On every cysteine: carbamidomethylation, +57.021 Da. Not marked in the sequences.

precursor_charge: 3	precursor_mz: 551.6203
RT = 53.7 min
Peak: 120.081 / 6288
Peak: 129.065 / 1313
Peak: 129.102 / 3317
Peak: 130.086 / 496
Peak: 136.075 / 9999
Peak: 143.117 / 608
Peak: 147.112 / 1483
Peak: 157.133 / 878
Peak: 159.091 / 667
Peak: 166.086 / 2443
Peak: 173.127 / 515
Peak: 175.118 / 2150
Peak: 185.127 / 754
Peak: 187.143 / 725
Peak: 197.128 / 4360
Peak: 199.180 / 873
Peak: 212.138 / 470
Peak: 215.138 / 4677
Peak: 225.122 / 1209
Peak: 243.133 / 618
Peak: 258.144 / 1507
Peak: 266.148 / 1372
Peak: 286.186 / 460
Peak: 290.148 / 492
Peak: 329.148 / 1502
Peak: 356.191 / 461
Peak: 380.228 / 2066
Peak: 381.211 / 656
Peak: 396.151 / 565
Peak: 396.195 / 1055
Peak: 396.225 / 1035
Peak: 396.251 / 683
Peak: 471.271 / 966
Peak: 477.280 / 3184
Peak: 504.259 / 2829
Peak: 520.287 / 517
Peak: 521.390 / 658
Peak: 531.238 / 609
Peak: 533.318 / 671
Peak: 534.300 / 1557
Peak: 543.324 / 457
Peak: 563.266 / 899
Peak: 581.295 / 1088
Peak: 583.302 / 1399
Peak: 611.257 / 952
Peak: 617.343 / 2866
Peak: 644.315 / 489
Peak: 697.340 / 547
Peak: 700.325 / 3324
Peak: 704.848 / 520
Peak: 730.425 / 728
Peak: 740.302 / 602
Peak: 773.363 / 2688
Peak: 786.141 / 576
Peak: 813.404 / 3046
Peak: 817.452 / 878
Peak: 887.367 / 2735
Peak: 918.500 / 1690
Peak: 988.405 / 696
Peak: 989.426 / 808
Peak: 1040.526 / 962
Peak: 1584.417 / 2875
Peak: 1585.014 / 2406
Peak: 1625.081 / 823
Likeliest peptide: EIELQNILHGTEEK, probability 90%
PTMs: none
Chemical formula: C71H117N19O26
Calculated monoisotopic mass: 1651.8417 Da
Bond coverage: 6 of 13
Measured neutral mass: 1651.839 Da
Interpreted peaks: 129.102 = y1-18, 130.086 = y1-17, 147.112 = y1, 215.138 = a2, 225.122 = b2-18, 243.133 = b2, 258.144 = y2-18, 563.266 = y5, 697.340 = y12-17^2+, 700.325 = y6, 813.404 = y7, 1040.526 = y9

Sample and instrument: Species: Schistosoma mansoni. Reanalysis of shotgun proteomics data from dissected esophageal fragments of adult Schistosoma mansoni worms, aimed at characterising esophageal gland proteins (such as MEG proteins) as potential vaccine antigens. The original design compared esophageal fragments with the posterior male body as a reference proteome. Recorded for this sample: material: esophageal fragment of adult worm; time: adult, 45 days after mouse infection. The peptides result from digestion with trypsin. Instrument used: Q Exactive HF.